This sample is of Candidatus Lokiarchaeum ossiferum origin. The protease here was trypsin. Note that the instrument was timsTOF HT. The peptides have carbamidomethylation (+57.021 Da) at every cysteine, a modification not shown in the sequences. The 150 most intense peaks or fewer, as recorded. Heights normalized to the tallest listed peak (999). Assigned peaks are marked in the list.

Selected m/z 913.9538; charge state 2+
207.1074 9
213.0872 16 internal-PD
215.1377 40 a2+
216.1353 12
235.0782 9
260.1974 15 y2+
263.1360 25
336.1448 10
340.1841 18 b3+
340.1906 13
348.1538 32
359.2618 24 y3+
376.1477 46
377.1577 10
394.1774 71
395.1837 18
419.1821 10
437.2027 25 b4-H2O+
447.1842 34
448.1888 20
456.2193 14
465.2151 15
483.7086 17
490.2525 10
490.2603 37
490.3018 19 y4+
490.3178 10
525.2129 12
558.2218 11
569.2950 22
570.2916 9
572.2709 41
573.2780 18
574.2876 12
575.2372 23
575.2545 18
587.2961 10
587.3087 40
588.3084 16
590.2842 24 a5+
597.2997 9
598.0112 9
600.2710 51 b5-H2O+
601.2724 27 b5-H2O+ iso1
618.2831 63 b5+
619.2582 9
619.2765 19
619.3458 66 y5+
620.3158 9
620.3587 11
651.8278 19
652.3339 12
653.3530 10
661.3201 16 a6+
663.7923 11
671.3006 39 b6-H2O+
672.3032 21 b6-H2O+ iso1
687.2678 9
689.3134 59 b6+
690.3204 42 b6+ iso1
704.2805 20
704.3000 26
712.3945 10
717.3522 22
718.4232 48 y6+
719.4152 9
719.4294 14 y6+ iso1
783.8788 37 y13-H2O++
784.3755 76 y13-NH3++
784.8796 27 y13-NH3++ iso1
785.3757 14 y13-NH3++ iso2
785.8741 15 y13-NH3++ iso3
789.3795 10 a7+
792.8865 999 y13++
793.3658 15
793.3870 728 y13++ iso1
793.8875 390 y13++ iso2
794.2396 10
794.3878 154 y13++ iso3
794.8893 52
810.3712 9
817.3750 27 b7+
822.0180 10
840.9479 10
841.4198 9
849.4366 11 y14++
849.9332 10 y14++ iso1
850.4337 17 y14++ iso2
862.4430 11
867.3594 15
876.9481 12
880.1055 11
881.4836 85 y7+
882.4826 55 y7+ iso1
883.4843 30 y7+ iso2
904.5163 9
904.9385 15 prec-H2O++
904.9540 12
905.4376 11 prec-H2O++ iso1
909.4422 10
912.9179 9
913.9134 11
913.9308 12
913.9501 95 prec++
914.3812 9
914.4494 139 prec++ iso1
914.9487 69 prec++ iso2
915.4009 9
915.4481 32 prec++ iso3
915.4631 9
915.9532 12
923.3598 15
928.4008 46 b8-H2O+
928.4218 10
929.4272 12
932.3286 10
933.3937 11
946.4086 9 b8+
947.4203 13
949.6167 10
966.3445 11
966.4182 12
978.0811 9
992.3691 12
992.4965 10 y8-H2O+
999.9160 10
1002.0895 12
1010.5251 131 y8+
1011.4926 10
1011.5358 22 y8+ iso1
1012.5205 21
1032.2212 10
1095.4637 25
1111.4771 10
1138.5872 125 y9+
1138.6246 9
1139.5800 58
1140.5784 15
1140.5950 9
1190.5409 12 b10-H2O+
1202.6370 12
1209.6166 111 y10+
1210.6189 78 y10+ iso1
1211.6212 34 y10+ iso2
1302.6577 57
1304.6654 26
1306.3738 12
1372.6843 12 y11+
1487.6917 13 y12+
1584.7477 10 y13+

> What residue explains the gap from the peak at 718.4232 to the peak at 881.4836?
The residue mass of tyrosine (Y) is 163.0633, which matches the gap of 163.0604.

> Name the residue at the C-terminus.
Lysine, symbol K.

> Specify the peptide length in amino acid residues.
A total of 15 residues.

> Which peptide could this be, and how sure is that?
ELPDYAQEYVEMVIK, confident

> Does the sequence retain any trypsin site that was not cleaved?
Zero missed sites.

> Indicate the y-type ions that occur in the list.
y2, y3, y4, y5, y6, y7, y8, y9, y10, y11, y12, y13 and y14.

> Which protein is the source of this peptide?
ATP citrate synthase (NEF87_000072, A0ABY6HJT3), residues 397 to 411.

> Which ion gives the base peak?
m/z 792.8865 is labelled y13++, which refers to the last 13 residues (PDYAQEYVEMVIK), charge 2+.